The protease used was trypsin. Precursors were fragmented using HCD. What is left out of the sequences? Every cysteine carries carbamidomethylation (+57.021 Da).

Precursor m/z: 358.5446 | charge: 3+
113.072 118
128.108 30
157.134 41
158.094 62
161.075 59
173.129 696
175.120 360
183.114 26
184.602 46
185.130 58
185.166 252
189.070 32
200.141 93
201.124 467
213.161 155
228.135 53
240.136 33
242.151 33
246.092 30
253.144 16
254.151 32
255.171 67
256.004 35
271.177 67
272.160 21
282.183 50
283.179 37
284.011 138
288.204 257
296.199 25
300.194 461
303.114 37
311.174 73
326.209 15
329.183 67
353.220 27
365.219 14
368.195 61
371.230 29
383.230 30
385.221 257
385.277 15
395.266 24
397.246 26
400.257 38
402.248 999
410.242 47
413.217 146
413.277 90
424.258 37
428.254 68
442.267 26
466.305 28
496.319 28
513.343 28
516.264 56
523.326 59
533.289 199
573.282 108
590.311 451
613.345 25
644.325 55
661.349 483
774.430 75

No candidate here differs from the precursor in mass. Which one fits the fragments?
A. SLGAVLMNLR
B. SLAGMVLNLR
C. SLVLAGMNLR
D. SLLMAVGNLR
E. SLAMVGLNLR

Answer: C, SLVLAGMNLR. The matched b and y ions number 7 for A, 6 for B, 10 for C, 4 for D and 5 for E.

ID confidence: very strong, 99%
Annotated peaks:
y1	175.120
y2	288.204
y3	402.248
y4	533.289
y5	590.311
y6	661.349
y7	774.430
b2	201.124
b3	300.194
b4	413.277
y1-NH3	158.094
y2-NH3	271.177
y3-NH3	385.221
y4-NH3	516.264
y5-NH3	573.282
y6-NH3	644.325
b2-H2O	183.114
b3-H2O	282.183
b4-H2O	395.266
b5-H2O	466.305
b6-H2O	523.326
a2	173.129
int LA-CO	157.134
int GM-CO	161.075
int LA	185.130
int LV-CO	185.166
int GM	189.070
int NL-CO	200.141
int LV	213.161
int NL	228.135
int LAG	242.151
int MN	246.092
int GMN	303.114